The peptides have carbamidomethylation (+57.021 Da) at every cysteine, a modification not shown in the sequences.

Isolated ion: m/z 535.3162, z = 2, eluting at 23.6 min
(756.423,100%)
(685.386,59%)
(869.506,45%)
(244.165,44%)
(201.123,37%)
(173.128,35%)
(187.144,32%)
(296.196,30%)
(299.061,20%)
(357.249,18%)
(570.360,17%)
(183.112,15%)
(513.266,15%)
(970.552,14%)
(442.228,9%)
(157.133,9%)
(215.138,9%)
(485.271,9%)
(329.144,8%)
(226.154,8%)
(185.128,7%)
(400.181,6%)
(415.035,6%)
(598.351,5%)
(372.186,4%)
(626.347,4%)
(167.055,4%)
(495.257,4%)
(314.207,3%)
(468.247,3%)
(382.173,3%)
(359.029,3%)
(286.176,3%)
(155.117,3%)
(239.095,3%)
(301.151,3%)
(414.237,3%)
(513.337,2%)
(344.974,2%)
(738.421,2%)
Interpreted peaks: 157.133 [internal-IA-CO]; 173.128 [a2]; 183.112 [b2-H2O]; 185.128 [internal-IA]; 187.144 [internal-TI-CO]; 201.123 [b2]; 215.138 [internal-TI]; 226.154 [y2-H2O]; 244.165 [y2]; 286.176 [internal-TIA]; 296.196 [b3-H2O]; 314.207 [b3]; 329.144 [internal-N(+0.98)GGV]; 357.249 [y3]; 513.337 [y5]; 570.360 [y6]; 685.386 [y7]; 756.423 [y8]; 869.506 [y9]; 970.552 [y10]
Candidate sequences:
#1 VTIAN(+0.98)GGVLPK (near certain)
Calculated monoisotopic mass: 1068.6179 Da | Intensity explained: 82% | Observed mass: 1068.618 Da

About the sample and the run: Source organism: Nicotiana benthamiana. Sample conditions: material: leaf. The digest was prepared with trypsin. Instrument used: Q Exactive. Fragmentation used: HCD.